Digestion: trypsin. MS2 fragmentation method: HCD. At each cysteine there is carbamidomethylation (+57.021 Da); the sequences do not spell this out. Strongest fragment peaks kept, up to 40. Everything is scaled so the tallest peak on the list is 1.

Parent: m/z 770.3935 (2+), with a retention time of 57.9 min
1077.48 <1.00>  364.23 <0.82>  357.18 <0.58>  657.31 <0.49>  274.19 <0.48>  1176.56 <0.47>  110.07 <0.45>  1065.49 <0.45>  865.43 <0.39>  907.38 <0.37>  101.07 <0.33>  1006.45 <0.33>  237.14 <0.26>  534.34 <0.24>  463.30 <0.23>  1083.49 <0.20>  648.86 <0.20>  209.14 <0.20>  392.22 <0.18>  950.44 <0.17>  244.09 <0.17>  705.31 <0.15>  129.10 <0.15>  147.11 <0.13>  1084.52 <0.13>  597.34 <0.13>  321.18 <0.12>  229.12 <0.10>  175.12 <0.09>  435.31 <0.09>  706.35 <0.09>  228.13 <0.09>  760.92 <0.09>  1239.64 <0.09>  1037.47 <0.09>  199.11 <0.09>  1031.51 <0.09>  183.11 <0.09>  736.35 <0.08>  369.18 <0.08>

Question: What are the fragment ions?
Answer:
m/z 175.12: y1
m/z 274.19: y2
m/z 705.31: y6
m/z 907.38: y8
m/z 1006.45: y9
m/z 1077.48: y10
m/z 1176.56: y11
m/z 657.31: y12^2+
m/z 364.23: b3
m/z 463.30: b4
m/z 534.34: b5
m/z 209.14: int HV-CO
m/z 237.14: int HV
m/z 110.07: H immonium

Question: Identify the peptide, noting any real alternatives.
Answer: LLHVAVSDSNDDVR
Est. probability: 99%